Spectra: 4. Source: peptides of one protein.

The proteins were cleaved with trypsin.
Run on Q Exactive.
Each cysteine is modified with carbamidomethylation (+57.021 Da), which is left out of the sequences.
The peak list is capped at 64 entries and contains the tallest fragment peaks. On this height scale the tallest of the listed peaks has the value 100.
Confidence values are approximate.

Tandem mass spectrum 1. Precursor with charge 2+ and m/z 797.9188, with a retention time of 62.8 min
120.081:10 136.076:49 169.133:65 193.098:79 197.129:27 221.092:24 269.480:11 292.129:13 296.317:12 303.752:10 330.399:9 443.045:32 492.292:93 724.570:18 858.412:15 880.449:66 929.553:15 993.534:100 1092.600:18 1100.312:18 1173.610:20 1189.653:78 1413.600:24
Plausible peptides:
- GYANPVISSVDLGFR, 99%
Fragment assignments: 492.292: y4, 880.449: y8, 993.534: y9, 1092.600: y10, 1189.653: y11, 221.092: b2, 292.129: b3, 193.098: a2, 169.133: int(PV-CO), 197.129: int(PV), 120.081: immonium F, 136.076: immonium Y

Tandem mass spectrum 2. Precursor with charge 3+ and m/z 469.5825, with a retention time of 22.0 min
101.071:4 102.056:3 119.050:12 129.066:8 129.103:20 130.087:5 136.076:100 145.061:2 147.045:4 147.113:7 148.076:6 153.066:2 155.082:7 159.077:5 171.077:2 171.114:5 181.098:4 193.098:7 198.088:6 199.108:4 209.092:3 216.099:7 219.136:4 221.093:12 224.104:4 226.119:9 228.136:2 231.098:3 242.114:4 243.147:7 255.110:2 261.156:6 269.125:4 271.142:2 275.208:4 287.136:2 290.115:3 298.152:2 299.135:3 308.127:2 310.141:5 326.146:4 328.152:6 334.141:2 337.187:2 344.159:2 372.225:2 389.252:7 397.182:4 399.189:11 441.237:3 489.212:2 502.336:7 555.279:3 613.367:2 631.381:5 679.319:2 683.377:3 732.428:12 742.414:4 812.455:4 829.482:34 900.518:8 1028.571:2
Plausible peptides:
- YGSAGAAPTELNKK, 99%
Fragment assignments: 147.113: y1, 275.208: y2, 389.252: y3, 502.336: y4, 631.381: y5, 732.428: y6, 829.482: y7, 900.518: y8, 1028.571: y10, 221.093: b2, 308.127: b3, 129.103: y1-H2O, 130.087: y1-NH3, 372.225: y3-NH3, 613.367: y5-H2O, 812.455: y7-NH3, 290.115: b3-H2O, 489.212: b6-H2O, 193.098: a2, 101.071: int(AG-CO), 129.066: int(AG), 145.061: int(GS), 159.077: int(SA), 171.114: int(PT-CO), 181.098: int(PT-H2O), 198.088: int(GSA-H2O), 199.108: int(PT), 216.099: int(GSA), 228.136: int(LN), 231.098: int(TE), 243.147: int(NK), 271.142: int(AGAA), 287.136: int(SAGA), 310.141: int(PTE-H2O), 328.152: int(PTE), 399.189: int(APTE), 441.237: int(PTEL), 555.279: int(PTELN), 683.377: int(PTELNK), 102.056: immonium E, 136.076: immonium Y

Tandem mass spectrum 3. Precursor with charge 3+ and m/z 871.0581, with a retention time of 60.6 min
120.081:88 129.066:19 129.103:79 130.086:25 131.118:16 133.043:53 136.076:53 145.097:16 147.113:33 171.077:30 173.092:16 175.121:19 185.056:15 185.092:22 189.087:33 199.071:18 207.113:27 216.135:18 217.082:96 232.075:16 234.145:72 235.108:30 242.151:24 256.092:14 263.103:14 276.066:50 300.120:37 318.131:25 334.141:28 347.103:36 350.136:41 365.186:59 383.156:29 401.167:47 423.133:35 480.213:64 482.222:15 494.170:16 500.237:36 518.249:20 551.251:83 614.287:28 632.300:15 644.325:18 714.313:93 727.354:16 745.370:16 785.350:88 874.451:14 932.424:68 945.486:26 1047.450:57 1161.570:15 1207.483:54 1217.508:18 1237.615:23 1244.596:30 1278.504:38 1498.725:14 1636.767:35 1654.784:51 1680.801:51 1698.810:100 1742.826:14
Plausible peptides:
- TDTTVLKDATDTAACDFAYADMSK, 99%
Fragment assignments: 147.113: y1, 234.145: y2, 365.186: y3, 480.213: y4, 551.251: y5, 714.313: y6, 785.350: y7, 932.424: y8, 1047.450: y9, 1207.483: y10, 1278.504: y11, 217.082: b2, 318.131: b3, 518.249: b5, 874.451: b8, 945.486: b9, 1161.570: b11, 129.103: y1-H2O, 130.086: y1-NH3, 216.135: y2-H2O, 199.071: b2-H2O, 300.120: b3-H2O, 401.167: b4-H2O, 500.237: b5-H2O, 1244.596: b12-H2O, 189.087: a2, 145.097: int(AT-CO), 173.092: int(AT), 207.113: int(AY-CO), 232.075: int(AC), 235.108: int(AY), 263.103: int(DF), 276.066: int(CD), 334.141: int(DFA), 347.103: int(ACD), 350.136: int(YAD), 423.133: int(CDF), 494.170: int(ACDF), 120.081: immonium F, 133.043: immonium C(cam), 136.076: immonium Y

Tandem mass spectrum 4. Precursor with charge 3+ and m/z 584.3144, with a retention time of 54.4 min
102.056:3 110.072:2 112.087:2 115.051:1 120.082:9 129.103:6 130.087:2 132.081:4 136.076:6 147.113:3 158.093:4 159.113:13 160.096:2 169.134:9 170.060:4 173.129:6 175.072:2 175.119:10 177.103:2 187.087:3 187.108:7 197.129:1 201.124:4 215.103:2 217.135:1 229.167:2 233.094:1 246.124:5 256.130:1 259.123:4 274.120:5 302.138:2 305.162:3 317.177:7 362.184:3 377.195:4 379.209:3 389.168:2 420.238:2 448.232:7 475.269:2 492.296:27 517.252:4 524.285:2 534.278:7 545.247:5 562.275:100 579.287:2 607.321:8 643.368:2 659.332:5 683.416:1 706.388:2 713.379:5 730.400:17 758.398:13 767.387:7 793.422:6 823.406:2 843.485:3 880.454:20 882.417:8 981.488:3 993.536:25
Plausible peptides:
- RGYANPVISSVDLGFR, 99%
Fragment assignments: 175.119: y1, 379.209: y3, 492.296: y4, 607.321: y5, 706.388: y6, 793.422: y7, 880.454: y8, 993.536: y9, 377.195: b3, 448.232: b4, 562.275: b5, 659.332: b6, 758.398: b7, 158.093: y1-NH3, 305.162: y2-NH3, 362.184: y3-NH3, 475.269: y4-NH3, 545.247: b5-NH3, 420.238: a4, 534.278: a5, 730.400: a7, 159.113: int(SV-CO), 169.134: int(PV-CO), 173.129: int(IS-CO), 175.072: int(SS), 187.108: int(SV), 197.129: int(PV), 201.124: int(IS), 215.103: int(VD), 302.138: int(SVD), 389.168: int(SSVD), 112.087: immonium R-NH3, 120.082: immonium F, 136.076: immonium Y

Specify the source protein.
BIG2 domain-containing protein (HMPREF9195_01118, A0AA87TEW6, Treponema medium).

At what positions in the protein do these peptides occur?
YGSAGAAPTELNKK (477-490), TDTTVLKDATDTAACDFAYADMSK (525-548), RGYANPVISSVDLGFR (690-705), GYANPVISSVDLGFR (691-705).

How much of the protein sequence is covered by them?
Out of 711 residues, 54; that is 8%.